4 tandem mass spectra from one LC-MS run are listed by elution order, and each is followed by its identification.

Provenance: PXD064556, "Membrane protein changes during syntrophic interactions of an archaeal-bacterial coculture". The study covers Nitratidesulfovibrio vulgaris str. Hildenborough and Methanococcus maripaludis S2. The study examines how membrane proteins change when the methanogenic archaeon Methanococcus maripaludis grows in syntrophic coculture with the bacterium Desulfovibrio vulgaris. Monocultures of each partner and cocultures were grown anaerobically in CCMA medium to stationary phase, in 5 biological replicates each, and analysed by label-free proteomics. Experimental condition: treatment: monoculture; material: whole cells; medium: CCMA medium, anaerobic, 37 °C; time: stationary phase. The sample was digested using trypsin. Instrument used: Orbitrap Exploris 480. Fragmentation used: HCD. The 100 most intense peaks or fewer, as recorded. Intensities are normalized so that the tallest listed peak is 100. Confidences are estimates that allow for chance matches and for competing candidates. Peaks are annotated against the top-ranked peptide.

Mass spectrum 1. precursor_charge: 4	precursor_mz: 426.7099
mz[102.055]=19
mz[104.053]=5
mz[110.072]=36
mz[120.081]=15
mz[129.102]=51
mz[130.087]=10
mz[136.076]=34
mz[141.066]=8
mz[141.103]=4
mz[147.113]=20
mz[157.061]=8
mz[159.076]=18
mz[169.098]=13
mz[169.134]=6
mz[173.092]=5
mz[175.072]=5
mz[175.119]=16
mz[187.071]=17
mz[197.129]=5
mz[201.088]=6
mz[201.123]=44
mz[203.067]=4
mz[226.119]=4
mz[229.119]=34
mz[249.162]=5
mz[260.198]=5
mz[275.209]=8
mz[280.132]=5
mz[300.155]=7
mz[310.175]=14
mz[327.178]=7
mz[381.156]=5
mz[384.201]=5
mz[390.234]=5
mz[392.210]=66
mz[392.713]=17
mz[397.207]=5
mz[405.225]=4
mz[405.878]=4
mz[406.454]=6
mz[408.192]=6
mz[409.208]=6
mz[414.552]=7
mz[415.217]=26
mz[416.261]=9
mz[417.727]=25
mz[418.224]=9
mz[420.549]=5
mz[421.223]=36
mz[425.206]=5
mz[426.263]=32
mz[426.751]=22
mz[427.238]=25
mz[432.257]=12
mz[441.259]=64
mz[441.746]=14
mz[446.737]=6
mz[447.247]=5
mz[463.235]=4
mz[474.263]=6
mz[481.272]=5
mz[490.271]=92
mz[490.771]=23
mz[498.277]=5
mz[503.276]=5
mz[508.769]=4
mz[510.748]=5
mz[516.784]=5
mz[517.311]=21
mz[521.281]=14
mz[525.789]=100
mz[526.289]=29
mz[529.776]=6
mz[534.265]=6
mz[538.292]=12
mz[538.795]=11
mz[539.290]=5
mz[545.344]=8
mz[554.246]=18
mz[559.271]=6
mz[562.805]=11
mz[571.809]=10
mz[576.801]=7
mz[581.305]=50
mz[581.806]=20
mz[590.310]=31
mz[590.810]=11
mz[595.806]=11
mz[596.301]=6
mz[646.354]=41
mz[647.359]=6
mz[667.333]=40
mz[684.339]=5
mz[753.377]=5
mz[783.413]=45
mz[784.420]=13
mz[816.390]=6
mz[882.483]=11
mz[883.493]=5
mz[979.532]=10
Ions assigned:
147.113 y1 +K
275.209 y2 +K
390.234 y3 +D
521.281 y4 +M
684.339 y5 +Y
554.246 y8++ +FM[Oxidation]E
129.102 b2++ +KK
510.748 b8++
130.087 y1-NH3
102.055 imm. E
104.053 imm. M
120.081 imm. F
136.076 imm. Y
Proposed sequence: KKPENFM[Oxidation]EYMDKK
Certainty: highly likely
PTMs: oxidation on M7
Molecular formula: C75H118N18O23S2
Calculated monoisotopic mass: 1702.8059 Da
Explained intensity: 13%
Backbone bonds with an ion: 7 of 12
Protein's organism: Methanococcus maripaludis
Neutral mass: 1702.810 Da
Order not shown by the fragments: P3-N5, F6-E8
Looks chimeric with: VEAPVHETAGLR/3 at m/z 426.90, with y1 175.119, b2 229.119, b3 300.155, b4 397.207, y4 416.261, y5 517.311, y6 646.354, y7 783.413, y8 882.483, y9 979.532

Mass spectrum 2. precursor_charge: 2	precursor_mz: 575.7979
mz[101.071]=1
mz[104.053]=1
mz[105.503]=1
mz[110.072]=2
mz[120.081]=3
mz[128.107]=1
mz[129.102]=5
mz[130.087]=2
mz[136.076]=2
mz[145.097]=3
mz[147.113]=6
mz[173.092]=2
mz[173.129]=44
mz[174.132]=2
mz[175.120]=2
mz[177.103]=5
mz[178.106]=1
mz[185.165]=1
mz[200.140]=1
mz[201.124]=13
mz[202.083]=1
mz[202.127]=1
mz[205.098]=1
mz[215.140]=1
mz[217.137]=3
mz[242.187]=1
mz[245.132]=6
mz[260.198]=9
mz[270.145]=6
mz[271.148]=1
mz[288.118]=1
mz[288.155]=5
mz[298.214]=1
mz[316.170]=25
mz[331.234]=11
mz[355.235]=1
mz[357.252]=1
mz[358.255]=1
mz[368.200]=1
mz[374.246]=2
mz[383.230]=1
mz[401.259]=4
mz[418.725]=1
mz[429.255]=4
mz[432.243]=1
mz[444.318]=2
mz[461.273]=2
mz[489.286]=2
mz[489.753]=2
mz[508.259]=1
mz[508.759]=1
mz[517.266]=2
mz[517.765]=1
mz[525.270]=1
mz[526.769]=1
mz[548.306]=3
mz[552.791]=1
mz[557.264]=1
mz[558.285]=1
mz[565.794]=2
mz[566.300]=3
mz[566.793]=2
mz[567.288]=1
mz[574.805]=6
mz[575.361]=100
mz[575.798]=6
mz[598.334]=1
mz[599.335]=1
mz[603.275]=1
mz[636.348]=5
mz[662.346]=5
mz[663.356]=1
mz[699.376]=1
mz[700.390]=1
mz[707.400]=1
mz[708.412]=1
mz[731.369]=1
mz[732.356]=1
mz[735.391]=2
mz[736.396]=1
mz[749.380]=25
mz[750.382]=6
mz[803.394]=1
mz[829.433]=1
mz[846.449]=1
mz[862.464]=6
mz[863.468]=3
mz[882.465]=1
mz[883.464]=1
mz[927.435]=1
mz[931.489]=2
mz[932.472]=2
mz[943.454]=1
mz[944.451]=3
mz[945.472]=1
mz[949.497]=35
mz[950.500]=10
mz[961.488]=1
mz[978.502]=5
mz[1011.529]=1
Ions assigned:
175.120 y1 +R
374.246 y3 +AK
489.286 y4 +D
636.348 y5 +F
432.243 y7++ +NL
978.502 y8 +D
489.753 y8++
525.270 y9++ +A
173.092 b2 +TA
288.118 b3 +D
846.449 y7-NH3
961.488 y8-NH3
145.097 a2
575.798 parent++
120.081 imm. F
Proposed sequence: TADNLFDAKR
Certainty: highly likely
PTMs: none
Molecular formula: C49H79N15O17
Calculated monoisotopic mass: 1149.5778 Da
Explained intensity: 8%
Backbone bonds with an ion: 7 of 9
Protein's organism: Methanococcus maripaludis
Neutral mass: 1149.581 Da
Order not shown by the fragments: N4-L5, A8-K9

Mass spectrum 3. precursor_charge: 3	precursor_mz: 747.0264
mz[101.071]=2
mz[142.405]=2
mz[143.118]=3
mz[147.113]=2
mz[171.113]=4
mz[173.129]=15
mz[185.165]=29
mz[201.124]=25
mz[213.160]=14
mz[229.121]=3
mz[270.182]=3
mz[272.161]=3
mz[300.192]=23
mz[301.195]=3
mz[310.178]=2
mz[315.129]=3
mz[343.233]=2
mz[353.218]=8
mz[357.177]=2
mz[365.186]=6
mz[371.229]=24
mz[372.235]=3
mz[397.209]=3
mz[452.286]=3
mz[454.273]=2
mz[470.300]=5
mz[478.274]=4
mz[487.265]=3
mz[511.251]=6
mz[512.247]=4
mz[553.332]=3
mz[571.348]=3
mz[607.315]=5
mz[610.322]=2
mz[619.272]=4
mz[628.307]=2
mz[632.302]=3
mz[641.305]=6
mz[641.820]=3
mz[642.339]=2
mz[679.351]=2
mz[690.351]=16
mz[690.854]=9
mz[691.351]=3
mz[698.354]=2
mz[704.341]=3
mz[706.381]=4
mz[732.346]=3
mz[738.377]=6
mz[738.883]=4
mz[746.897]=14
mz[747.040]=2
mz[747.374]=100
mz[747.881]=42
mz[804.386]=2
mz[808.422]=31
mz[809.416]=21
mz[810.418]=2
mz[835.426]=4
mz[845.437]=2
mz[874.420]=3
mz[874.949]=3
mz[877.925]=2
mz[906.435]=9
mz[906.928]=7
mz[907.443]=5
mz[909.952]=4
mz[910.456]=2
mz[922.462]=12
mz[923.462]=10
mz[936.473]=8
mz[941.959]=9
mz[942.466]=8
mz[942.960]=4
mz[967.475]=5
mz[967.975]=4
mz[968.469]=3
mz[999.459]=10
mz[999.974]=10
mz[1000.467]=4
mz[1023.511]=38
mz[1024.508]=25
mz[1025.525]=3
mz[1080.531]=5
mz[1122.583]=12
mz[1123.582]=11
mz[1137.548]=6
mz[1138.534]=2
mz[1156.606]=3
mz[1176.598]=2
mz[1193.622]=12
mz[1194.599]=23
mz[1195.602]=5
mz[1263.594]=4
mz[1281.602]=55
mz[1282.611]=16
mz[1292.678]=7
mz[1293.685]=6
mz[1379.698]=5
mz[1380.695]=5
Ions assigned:
619.272 y5
732.346 y6 +I
845.437 y7 +I
487.265 y8++ +K
641.820 y11++ +HGD
1379.698 y12 +P
690.351 y12++
877.925 y15++ +M[Oxidation]DI
906.435 y16++ +G
941.959 y17++ +A
999.459 y18++ +D
704.341 y19+++ +L
357.177 b4
738.377 y13-NH3++
909.952 y17-CH4SO++
101.071 a2
690.854 y12++ M+1
691.351 y12++ M+2
738.883 y13-NH3++ M+1
910.456 y17-CH4SO++ M+1
942.466 y17++ M+1
942.960 y17++ M+2
1380.695 y12 M+1
Proposed sequence: GALDAGM[Oxidation]DIPHGDKIIADEER
Certainty: highly likely
PTMs: oxidation on M7
Molecular formula: C93H151N27O35S
Calculated monoisotopic mass: 2238.0587 Da
Explained intensity: 14%
Backbone bonds with an ion: 11 of 20
Protein's organism: Methanococcus maripaludis
Neutral mass: 2238.057 Da
Order not shown by the fragments: G1-A2, M7-I9, H11-D13, A17-R21
Looks chimeric with: SIVAVTNPTVNSYK/2 at m/z 746.91, with y1 147.113, b2 201.124, b3 300.192, y2 310.178, b4 371.229, y3 397.209, b5 470.300, y4 511.251, b6 571.348, y5 610.322, y7 808.422, y8 922.462, y9 1023.511, y10 1122.583, y11 1193.622, y12 1292.678

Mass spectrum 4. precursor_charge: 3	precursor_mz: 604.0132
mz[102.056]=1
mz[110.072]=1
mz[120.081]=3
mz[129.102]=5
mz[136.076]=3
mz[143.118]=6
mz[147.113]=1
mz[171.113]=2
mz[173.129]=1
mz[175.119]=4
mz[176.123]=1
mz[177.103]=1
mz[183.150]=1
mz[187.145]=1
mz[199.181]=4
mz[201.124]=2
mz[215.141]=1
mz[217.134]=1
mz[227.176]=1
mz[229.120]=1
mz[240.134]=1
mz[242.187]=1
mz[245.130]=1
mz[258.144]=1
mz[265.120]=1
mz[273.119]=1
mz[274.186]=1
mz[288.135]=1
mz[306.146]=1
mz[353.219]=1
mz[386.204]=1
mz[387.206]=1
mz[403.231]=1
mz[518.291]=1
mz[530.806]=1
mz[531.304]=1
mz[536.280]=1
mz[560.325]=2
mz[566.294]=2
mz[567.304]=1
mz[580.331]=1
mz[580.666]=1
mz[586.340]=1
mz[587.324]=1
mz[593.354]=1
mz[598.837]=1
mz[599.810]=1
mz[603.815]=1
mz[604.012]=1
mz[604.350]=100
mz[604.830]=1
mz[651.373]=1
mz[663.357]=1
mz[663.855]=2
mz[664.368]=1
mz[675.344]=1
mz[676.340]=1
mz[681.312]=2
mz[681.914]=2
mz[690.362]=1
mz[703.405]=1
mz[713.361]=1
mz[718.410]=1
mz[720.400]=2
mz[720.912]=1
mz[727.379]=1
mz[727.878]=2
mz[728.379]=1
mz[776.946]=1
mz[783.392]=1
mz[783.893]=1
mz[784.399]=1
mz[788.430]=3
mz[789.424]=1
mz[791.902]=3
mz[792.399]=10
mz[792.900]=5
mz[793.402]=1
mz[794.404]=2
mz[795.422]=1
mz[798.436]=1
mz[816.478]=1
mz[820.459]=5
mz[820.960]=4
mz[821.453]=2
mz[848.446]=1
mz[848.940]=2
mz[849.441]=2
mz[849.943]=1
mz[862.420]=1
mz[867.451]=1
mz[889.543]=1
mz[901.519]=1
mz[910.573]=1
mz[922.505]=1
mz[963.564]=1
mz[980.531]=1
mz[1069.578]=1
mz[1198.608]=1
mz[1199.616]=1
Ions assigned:
175.119 y1 +R
274.186 y2 +V
403.231 y3 +E
566.294 y4 +Y
681.312 y5 +D
794.404 y6 +I
922.505 y7 +K
1069.578 y8 +F
1198.608 y9 +E
599.810 y9++
663.855 y10++ +K
720.400 y11++ +L
776.946 y12++ +I
820.459 y13++ +S
580.331 y14+++ +V
171.113 b2 +AV
258.144 b3 +S
386.204 y3-NH3
240.134 b3-H2O
353.219 b4-H2O
143.118 a2
604.012 parent+++
102.056 imm. E
120.081 imm. F
136.076 imm. Y
176.123 y1 M+1
580.666 y14+++ M+1
820.960 y13++ M+1
1199.616 y9 M+1
Proposed sequence: AVSILKEFKIDYEVR
Certainty: almost certain
PTMs: none
Molecular formula: C84H136N20O24
Calculated monoisotopic mass: 1809.0036 Da
Explained intensity: 21%
Backbone bonds with an ion: 14 of 14
Protein's organism: Methanococcus maripaludis
Neutral mass: 1809.018 Da
Order not shown by the fragments: none